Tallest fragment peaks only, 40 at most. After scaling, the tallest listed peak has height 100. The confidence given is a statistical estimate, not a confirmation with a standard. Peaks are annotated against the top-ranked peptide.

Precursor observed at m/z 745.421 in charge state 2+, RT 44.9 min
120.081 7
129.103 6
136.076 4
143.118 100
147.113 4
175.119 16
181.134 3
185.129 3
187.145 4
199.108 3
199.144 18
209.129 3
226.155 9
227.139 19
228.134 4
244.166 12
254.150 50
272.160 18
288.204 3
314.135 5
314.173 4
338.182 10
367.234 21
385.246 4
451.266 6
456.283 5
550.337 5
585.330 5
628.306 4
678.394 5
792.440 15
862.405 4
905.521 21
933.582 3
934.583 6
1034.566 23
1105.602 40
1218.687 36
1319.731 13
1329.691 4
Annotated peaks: 175.12 = y1 +R, 338.18 = y2 +Y, 451.27 = y3 +L, 550.34 = y4 +V, 678.39 = y5 +Q, 792.44 = y6 +N, 905.52 = y7 +L, 1034.57 = y8 +E, 1105.60 = y9 +A, 1218.69 = y10 +L, 1319.73 = y11 +T, 272.16 = b2 +(cam)-LT, 385.25 = b3 +L, 456.28 = b4 +A, 585.33 = b5 +E, 254.15 = b2-H2O, 367.23 = b3-H2O, 143.12 = a1, 244.17 = a2, 185.13 = internal-LA, 228.13 = internal-LN, 314.17 = internal-LAE, 136.08 = immonium Y
Ranked matches:
1) (cam)-LTLAELNQVLYR (very likely)
PTMs: carbamidomethylation on the N-terminus; Formula: C67H112N18O20; Theoretical neutral mass: 1488.8300 Da; Share of listed intensity explained: 80%; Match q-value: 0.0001; Order taken from the database: none

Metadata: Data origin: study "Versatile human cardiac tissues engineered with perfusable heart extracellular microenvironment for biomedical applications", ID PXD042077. The sample was prepared from Sus scrofa domesticus. Conditions of this sample: material: decellularized heart extracellular matrix hydrogel. Digestion enzyme: trypsin. The instrument in this experiment was Q Exactive HF; ions were fragmented by HCD.